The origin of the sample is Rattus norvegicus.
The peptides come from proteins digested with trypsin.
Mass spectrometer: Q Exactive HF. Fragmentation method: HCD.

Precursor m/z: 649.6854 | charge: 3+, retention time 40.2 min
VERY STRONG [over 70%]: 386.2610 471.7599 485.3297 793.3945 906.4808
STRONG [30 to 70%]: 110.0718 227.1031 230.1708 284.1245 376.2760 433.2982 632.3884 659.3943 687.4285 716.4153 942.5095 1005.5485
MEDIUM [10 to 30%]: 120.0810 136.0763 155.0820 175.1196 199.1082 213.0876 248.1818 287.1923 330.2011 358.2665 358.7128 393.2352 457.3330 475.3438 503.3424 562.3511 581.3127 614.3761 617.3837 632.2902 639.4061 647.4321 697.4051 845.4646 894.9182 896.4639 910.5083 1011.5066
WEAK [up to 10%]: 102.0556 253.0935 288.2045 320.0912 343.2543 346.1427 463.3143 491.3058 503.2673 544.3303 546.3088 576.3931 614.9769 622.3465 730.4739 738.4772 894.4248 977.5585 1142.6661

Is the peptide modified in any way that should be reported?
The answer is yes: a TMT 6/10/11-plex tag on the N-terminus and a TMT 6/10/11-plex tag on K14.

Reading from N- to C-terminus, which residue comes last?
That is lysine (K).

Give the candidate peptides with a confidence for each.
  [+229.1629]-YSTPDLVPEGPEGK[+229.1629] [90%]

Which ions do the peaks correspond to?
| m/z | ion |
|---|---|
| 102.0556 | immonium E |
| 136.0763 | immonium Y |
| 155.0820 | GP internal |
| 199.1082 | TP internal |
| 213.0876 | PD internal |
| 227.1031 | PE internal |
| 230.1708 | cleaved tag |
| 284.1245 | PEG internal |
| 330.2011 | y4++ |
| 358.2665 | y1-H2O |
| 358.7128 | y5++ |
| 376.2760 | y1 |
| 393.2352 | b1 |
| 433.2982 | y2 |
| 471.7599 | y7++ |
| 544.3303 | y3-H2O |
| 581.3127 | b3 |
| 659.3943 | y4 |
| 716.4153 | y5 |
| 793.3945 | b5 |
| 845.4646 | y6 |
| 906.4808 | b6 |
| 942.5095 | y7 |
| 977.5585 | a7 |
| 1005.5485 | b7 |

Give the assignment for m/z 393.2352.
m/z 393.2352 = b1; the first residue (Y), charge 1+.

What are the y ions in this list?
y1, y2, y4, y5, y6 and y7.